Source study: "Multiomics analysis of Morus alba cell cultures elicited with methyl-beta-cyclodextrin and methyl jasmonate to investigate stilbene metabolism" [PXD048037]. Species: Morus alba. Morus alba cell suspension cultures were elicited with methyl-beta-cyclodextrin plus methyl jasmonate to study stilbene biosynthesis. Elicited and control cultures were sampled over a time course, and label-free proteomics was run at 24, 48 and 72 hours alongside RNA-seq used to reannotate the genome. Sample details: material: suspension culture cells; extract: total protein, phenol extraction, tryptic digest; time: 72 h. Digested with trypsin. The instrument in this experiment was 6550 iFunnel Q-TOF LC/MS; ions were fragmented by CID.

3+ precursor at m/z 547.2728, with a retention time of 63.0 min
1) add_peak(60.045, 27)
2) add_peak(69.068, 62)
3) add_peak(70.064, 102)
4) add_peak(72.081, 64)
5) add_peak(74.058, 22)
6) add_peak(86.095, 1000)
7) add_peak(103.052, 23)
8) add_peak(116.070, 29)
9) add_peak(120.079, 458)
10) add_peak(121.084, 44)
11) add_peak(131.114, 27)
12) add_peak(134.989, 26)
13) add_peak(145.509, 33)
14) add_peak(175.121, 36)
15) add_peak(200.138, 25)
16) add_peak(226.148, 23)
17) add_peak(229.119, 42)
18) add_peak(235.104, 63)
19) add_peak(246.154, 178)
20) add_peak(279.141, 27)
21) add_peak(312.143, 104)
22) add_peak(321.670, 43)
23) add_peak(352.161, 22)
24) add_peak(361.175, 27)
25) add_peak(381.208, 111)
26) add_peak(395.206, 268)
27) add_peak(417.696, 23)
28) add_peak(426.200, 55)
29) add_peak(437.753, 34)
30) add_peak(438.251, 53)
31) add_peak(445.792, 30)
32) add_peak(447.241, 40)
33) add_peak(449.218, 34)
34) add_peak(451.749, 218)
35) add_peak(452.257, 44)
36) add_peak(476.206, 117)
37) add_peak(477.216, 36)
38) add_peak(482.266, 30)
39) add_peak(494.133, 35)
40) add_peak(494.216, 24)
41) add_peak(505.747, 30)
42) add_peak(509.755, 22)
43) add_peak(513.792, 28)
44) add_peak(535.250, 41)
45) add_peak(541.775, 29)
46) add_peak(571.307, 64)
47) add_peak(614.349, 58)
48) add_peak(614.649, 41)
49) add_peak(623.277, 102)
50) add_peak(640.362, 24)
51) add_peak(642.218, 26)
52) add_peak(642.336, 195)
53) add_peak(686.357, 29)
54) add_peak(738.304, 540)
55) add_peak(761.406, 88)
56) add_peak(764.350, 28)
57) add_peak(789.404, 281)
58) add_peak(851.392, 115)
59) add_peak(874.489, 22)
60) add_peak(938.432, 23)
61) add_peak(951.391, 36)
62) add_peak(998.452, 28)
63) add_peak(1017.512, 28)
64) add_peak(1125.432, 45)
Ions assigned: y1 175.121, y2 246.154, y4 476.206, y5 623.277, y5++ 312.143, y6 738.304, y7 851.392, y7++ 426.200, y8 998.452, y9++ 535.250, b5 571.307, b6 642.336, b6++ 321.670, b7 789.404, b7++ 395.206, b8++ 451.749, b9 1017.512, a7 761.406, internal ID 229.119, immonium P 70.064, immonium L/I 86.095, immonium F 120.079, immonium F isotope 121.084
ID: RPPGYAFIDFDDAR
Estimated confidence: 90%
Runners-up: none close
Modified residues: none | Calculated mass: 1638.7791 Da | Mass error: +10.7 ppm | Intensity explained: 74% | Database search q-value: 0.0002 | Protein: Serine/arginine-rich splicing factor 7 (L484_019856, W9SK82) | Location: 36-49 | Observed mass: 1638.797 Da | Stretches of unproven order: R1-Y5